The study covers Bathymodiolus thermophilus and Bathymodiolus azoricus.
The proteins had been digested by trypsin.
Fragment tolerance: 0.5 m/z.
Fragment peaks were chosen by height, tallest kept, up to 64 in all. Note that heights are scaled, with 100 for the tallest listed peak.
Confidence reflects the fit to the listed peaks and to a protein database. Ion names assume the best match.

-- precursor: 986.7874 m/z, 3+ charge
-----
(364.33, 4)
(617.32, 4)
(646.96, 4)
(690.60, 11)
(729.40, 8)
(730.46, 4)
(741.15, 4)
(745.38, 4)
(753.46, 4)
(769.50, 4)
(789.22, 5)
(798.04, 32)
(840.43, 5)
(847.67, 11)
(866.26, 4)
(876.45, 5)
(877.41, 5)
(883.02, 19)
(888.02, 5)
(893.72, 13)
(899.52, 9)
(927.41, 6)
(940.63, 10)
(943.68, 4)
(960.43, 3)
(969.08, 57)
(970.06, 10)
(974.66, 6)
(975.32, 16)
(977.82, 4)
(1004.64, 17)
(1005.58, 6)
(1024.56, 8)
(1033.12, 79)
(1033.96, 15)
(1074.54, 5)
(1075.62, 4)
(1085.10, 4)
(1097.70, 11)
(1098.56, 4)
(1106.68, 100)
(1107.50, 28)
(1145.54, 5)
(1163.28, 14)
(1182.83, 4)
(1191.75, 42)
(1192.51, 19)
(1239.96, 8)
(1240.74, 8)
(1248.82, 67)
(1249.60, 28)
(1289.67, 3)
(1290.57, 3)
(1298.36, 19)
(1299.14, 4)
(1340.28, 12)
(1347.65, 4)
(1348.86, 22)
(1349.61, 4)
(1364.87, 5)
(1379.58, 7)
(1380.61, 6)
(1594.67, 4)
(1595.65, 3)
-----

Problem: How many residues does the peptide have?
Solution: Residue count: 30.

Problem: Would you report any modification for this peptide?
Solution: No.

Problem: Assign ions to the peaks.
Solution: 753.46 -> y7; 840.43 -> y8; 927.41 -> y9; 1074.54 -> y10; 1145.54 -> y11; 1379.58 -> y13; 690.60 -> y13++; 769.50 -> y15++; 1594.67 -> y16; 798.04 -> y16++; 847.67 -> y17++; 883.02 -> y18++; 940.63 -> y19++; 969.08 -> y20++; 1004.64 -> y21++; 1033.12 -> y22++; 1106.68 -> y23++; 1163.28 -> y24++; 1191.75 -> y25++; 1248.82 -> y26++; 1298.36 -> y27++; 1348.86 -> y28++; 364.33 -> b3; 1097.70 -> y23-H2O++; 617.32 -> b6-NH3; 729.40 -> b7-H2O; 876.45 -> b8-H2O; 877.41 -> b8-NH3; 1347.65 -> b14-NH3; 730.46 -> b7-H2O isotope; 1075.62 -> y10 isotope; 1380.61 -> y13 isotope; 1595.65 -> y16 isotope

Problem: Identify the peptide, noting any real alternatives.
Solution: MMTVNGLFGAGDAVGGTPHAFSSGSFTEGR, probability 0.99

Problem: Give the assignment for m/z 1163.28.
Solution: m/z 1163.28, ion y24++, the last 24 residues (LFGAGDAVGGTPHAFSSGSFTEGR), charge 2+.